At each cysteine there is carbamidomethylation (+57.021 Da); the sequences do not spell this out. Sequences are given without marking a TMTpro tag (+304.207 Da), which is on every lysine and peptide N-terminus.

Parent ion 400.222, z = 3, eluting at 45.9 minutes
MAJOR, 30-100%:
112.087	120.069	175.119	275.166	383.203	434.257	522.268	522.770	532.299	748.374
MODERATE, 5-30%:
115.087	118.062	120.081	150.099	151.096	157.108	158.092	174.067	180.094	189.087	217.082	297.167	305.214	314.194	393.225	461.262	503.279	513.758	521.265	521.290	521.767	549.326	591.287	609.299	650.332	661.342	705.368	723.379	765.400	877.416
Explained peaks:
| m/z | ion |
|---|---|
| 175.12 | y1 |
| 748.37 | y6-17 |
| 532.30 | y4-17 |
| 275.17 | y4^2 |
| 383.20 | y6^2 |
| 112.09 | Imm-R-17 |
| 434.26 | b1 |
| 461.26 | y3-17 |
| 120.08 | Imm-F |
| 521.29 | b2 |
| 650.33 | b3 |
| 765.40 | y6 |
| 305.21 | cleaved tag |
| 661.34 | y5-17 |
| 217.08 | internal SE |
| 314.19 | y2-17 |
| 503.28 | b2-18 |
| 158.09 | y1-17 |
| 189.09 | internal SE-28 |
| 157.11 | y1-18 |
| 549.33 | y4 |
Suggested sequence: ESEAFRR - 99%
PTMs: only the fixed ones
Elemental formula: C45[13C]7H84N14[15N]2O16
Calculated mass: 1197.6427 Da
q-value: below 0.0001
Taxon: Homo sapiens
Measured neutral mass: 1197.644 Da
Order not shown by the fragments: A4-R6

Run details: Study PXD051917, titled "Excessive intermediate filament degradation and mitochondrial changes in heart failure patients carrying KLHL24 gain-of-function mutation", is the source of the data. Derived from Homo sapiens. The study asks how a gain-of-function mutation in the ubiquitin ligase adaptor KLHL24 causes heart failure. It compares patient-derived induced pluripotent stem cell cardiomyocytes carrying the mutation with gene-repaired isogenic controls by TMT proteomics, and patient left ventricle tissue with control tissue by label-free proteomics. The protease used was trypsin. The peptide ions were fragmented by HCD; the mass spectrometer was Orbitrap Exploris 480.